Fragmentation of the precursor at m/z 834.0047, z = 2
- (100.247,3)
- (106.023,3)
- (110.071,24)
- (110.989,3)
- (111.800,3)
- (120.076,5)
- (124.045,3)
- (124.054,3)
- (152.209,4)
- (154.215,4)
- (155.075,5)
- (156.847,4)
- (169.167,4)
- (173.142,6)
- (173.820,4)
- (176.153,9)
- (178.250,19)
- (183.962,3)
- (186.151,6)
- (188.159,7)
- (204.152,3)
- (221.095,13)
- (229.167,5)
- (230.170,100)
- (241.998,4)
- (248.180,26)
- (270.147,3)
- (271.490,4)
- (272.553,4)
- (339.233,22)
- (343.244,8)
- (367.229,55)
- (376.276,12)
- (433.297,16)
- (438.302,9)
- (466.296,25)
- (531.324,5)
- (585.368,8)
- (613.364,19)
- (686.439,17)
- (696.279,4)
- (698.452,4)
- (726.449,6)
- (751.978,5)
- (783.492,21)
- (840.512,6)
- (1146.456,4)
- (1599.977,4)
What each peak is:
immonium H 110.071
intact tag 230.170
a1+ 339.233
b1+ 367.229
y1+ 376.276
y2+ 433.297
a2+ 438.302
b2+ 466.296
a3+ 585.368
b3+ 613.364
y5+ 686.439
a4+ 698.452
b4+ 726.449
y6+ 783.492
y7+ 840.512
Candidate: [TMT6plex]-HVFLTGPPGVGK[TMT6plex]
Confidence: firm
Also possible: none
Formula: C73[13C]8H129N17[15N]2O18
Monoisotopic mass: 1665.9972 Da
Mass error: -1.4 ppm
Matched intensity: 65%
Bond coverage: 9 of 11
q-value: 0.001
From protein: Cancer-related nucleoside-triphosphatase (NTPCR, Q9BSD7)
Species: Homo sapiens
Measured neutral mass: 1665.995 Da
Order not shown by the fragments: P8-V10

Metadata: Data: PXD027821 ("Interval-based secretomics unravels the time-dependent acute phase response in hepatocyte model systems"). organism=Homo sapiens. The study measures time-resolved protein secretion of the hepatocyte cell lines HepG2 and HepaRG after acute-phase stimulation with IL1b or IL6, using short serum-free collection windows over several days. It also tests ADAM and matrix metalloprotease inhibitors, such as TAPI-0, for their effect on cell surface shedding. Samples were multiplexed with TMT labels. Recorded for this sample: material: secretome (cell culture supernatant). The proteins underwent trypsin digestion. The experiment used Q Exactive as its mass spectrometer.